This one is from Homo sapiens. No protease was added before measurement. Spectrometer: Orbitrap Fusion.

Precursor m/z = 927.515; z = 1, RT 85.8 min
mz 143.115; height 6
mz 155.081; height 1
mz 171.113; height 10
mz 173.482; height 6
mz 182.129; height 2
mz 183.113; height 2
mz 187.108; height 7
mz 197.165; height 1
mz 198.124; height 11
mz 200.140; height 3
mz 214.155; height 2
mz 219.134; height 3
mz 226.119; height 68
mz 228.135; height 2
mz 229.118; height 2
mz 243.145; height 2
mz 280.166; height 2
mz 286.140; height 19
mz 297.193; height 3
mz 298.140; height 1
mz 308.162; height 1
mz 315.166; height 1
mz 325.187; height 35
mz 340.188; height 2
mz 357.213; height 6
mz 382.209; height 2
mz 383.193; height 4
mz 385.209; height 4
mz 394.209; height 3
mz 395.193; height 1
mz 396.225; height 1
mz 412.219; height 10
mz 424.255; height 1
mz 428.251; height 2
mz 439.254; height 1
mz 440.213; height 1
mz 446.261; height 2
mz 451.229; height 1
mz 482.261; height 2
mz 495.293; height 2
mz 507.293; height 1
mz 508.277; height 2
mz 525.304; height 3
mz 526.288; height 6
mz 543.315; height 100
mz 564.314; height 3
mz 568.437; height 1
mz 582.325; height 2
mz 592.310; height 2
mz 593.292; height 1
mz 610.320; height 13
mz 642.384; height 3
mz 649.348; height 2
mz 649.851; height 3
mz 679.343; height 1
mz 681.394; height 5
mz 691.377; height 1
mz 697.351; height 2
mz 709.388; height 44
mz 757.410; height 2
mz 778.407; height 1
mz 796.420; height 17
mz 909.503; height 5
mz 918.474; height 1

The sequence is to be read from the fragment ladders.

Since the precursor at m/z 927.515 has charge 1+, its neutral mass is 926.508 Da.

Start at 19.018 (water plus a proton) and follow the y series from the C-terminus:
y2 219.134: +200.116 = possibly L/I + S, or T + V
y4 446.261: +227.127 = possibly A + R, or L/I + N, or Q + V
y5 543.315: +97.054 = P
y6 642.384: +99.069 = V
y7 757.410: +115.026 = D
Gap between the last y ion and the whole peptide (MH+): 170.11 = possibly A + V, or G + L/I

For the b series, read from the N-terminus and start from a proton (1.007):
b2 171.113: +170.106 = possibly A + V, or G + L/I
b3 286.140: +115.027 = D
b4 385.209: +99.069 = V
b5 482.261: +97.052 = P
b6 610.320: +128.059 = Q
b7 709.388: +99.068 = V
b8 796.420: +87.032 = S
Beyond the last b ion, up to the whole peptide (MH+, less water): 113.08 = L/I

The steps fix (170.106 Da)DVPQVSL, where a mass stands for residues that they leave open. Mass does not tell L from I, so L stands for either.

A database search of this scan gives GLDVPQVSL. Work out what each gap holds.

GL weighs 170.106, for the gap of 170.106.
The peptide's calculated mass is 926.507 Da.

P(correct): 0.99
Explained peaks:
| m/z | ion |
|---|---|
| 171.113 | b2+ |
| 187.108 | int(VS) |
| 198.124 | int(PQ-CO) |
| 200.140 | int(QV-CO) |
| 219.134 | y2+ |
| 226.119 | int(PQ) |
| 228.135 | int(QV) |
| 229.118 | int(LD) |
| 286.140 | b3+ |
| 315.166 | int(QVS) |
| 325.187 | int(VPQ) |
| 357.213 | a4+ |
| 385.209 | b4+ |
| 412.219 | int(PQVS) |
| 424.255 | int(VPQV) |
| 428.251 | y4-H2O+ |
| 440.213 | int(DVPQ) |
| 446.261 | y4+ |
| 482.261 | b5+ |
| 525.304 | y5-H2O+ |
| 526.288 | y5-NH3+ |
| 543.315 | y5+ |
| 582.325 | a6+ |
| 592.310 | b6-H2O+ |
| 593.292 | b6-NH3+ |
| 610.320 | b6+ |
| 642.384 | y6+ |
| 681.394 | a7+ |
| 691.377 | b7-H2O+ |
| 709.388 | b7+ |
| 757.410 | y7+ |
| 778.407 | b8-H2O+ |
| 796.420 | b8+ |
| 909.503 | prec-H2O+ |